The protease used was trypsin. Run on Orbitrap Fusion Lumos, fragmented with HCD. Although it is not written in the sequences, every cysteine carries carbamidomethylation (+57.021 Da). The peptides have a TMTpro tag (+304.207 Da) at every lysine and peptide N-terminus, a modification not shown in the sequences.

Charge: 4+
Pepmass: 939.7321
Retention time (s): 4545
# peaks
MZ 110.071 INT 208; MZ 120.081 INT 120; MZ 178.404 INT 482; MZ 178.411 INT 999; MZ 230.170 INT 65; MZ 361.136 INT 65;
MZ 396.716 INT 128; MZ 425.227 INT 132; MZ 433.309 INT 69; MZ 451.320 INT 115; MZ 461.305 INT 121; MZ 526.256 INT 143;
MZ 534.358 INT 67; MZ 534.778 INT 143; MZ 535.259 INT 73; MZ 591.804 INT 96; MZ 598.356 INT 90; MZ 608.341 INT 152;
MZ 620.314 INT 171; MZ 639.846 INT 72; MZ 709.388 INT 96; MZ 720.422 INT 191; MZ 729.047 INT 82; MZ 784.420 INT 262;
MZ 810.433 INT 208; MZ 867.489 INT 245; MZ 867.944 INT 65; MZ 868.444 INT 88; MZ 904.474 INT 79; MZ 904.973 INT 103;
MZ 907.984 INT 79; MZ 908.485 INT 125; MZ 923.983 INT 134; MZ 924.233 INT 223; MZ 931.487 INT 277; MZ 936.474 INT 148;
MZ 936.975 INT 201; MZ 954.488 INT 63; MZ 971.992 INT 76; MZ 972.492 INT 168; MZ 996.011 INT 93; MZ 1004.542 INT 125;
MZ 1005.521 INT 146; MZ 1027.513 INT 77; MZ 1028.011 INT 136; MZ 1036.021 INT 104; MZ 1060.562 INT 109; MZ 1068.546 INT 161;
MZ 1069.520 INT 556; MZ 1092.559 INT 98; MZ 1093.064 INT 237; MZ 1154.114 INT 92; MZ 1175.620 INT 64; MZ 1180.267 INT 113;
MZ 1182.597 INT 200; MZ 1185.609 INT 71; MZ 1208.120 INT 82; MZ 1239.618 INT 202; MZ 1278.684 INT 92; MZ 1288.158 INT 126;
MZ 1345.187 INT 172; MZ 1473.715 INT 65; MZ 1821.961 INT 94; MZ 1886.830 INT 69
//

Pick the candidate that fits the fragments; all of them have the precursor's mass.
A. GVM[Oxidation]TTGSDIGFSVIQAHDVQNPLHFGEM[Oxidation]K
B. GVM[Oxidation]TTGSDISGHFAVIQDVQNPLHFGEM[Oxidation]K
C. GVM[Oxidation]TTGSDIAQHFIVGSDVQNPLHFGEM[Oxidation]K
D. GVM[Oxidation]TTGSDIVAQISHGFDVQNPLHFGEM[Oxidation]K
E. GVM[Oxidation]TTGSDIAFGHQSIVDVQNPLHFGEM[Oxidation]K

The answer is GVM[Oxidation]TTGSDIGFSVIQAHDVQNPLHFGEM[Oxidation]K, option A.

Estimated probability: 99%
Labelled peaks: immonium H (110.071), immonium F (120.081), int(TGSD) (361.136), a_2 (433.309), y_1 (451.320), b_2 (461.305), y_2-CH4SO (534.358), y_6 2+ (534.778), y_2 (598.356), b_3 (608.341), y_8 2+ (639.846), b_4 (709.388), y_4-CH4SO (720.422), y_4 (784.420), b_5 (810.433), y_5-CH4SO (867.489), y_12 2+ (867.944), y_12 2+ M+1 (868.444), y_13-CH4SO 2+ (904.474), y_13-CH4SO 2+ M+1 (904.973), y_5 (931.487), y_13 2+ (936.474), y_13 2+ M+1 (936.975), b_7 (954.488), y_14 2+ (971.992), y_14 2+ M+1 (972.492), y_6-CH4SO (1004.542), b_8-CH4SO (1005.521), y_15-NH3 2+ (1027.513), y_15-NH3 2+ M+1 (1028.011), y_15 2+ (1036.021), y_16-CH4SO 2+ (1060.562), y_6 (1068.546), b_8 (1069.520), y_16 2+ (1092.559), y_16 2+ M+1 (1093.064), b_10-CH4SO (1175.620), b_9 (1182.597), y_18 2+ (1185.609), b_10 (1239.618), y_8 (1278.684), b_12 (1473.715)